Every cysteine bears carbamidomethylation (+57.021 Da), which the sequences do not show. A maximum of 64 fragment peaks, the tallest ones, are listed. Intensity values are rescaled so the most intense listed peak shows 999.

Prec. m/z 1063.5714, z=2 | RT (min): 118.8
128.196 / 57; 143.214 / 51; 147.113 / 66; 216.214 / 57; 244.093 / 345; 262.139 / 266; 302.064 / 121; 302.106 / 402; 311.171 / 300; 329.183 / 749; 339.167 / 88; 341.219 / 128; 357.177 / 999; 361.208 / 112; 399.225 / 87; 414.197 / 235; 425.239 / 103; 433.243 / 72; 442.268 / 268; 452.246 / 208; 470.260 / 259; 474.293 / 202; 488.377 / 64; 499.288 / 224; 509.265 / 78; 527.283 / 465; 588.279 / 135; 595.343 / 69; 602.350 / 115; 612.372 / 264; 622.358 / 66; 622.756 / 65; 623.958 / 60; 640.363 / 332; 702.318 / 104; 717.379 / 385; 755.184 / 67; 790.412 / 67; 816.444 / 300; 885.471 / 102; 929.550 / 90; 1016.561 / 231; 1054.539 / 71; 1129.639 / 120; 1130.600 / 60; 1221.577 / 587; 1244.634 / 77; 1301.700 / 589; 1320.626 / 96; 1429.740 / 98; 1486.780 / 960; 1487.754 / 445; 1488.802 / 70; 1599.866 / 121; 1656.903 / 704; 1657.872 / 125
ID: ADGIIGLGQGDLSLVDQLVDK (confidence 0.99)
Modifications: none | Elemental formula: C92H156N24O33 | Theoretical neutral mass: 2125.1267 Da | Intensity explained: 66% | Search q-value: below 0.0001
Matched peaks:
ion	m/z
y1	147.113
y2	262.139
y3	361.208
y4	474.293
y5	602.350
y6	717.379
y7	816.444
y9	1016.561
y10	1129.639
y12	1301.700
y13	1429.740
y14	1486.780
y15	1599.866
b3	244.093
b4	357.177
b5	470.260
b6	527.283
b7	640.363
b4-H2O	339.167
b5-H2O	452.246
b6-H2O	509.265
b7-H2O	622.358
a4	329.183
a5	442.268
a6	499.288
a7	612.372
internal QLV	341.219
internal DGII	399.225
internal QGDL	414.197

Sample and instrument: Sampled organism(s): Arabidopsis thaliana. Conditions of this sample: strain: Columbia-0; genotype: wild type. Protease for the digest: trypsin. The spectra come from Q Exactive HF, and fragmentation was by HCD.